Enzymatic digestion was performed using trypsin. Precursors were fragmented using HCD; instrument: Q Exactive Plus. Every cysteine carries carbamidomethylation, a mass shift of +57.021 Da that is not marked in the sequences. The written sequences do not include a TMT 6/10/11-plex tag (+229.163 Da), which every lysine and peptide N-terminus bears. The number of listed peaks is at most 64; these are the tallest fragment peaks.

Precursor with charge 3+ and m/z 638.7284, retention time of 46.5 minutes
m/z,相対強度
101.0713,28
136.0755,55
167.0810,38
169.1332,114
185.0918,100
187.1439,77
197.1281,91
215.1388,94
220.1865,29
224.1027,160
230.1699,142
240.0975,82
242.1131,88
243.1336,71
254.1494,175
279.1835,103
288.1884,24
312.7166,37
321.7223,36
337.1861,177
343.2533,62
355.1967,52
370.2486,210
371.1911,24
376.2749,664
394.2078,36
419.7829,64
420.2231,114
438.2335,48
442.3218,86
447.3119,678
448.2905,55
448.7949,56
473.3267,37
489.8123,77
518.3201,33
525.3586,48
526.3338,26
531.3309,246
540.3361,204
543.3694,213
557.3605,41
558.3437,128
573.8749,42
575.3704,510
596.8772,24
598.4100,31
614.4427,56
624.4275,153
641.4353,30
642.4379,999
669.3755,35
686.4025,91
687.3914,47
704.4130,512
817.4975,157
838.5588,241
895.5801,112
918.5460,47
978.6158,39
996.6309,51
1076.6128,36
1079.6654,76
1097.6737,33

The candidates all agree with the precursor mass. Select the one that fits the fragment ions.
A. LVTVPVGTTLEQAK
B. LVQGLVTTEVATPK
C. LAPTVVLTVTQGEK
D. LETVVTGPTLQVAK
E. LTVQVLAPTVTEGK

LVTVPVGTTLEQAK, listed as A.

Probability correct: 99%
Fragment matches: 376.27 is y1 +K, 447.31 is y2 +A, 575.37 is y3 +Q, 288.19 is y3²⁺, 704.41 is y4 +E, 817.50 is y5 +L, 918.55 is y6 +T, 1076.61 is y8 +GT, 686.40 is y11²⁺ +VPV, 343.25 is b1 +L, 442.32 is b2 +V, 543.37 is b3 +T, 642.44 is b4 +V, 838.56 is b6 +PV, 895.58 is b7 +G, 996.63 is b8 +T, 1097.67 is b9 +T, 557.36 is y3-H2O, 558.34 is y3-NH3, 687.39 is y4-NH3, 525.36 is b3-H2O, 624.43 is b4-H2O, 978.62 is b8-H2O, 1079.67 is b9-H2O, 614.44 is a4, 169.13 is internal VP-CO, 187.14 is internal TL-CO, 197.13 is internal VP, 215.14 is internal TL, 243.13 is internal LE, 254.15 is internal PVG, 355.20 is internal PVGT, 371.19 is internal LEQ, 101.07 is immonium Q, 230.17 is tag ion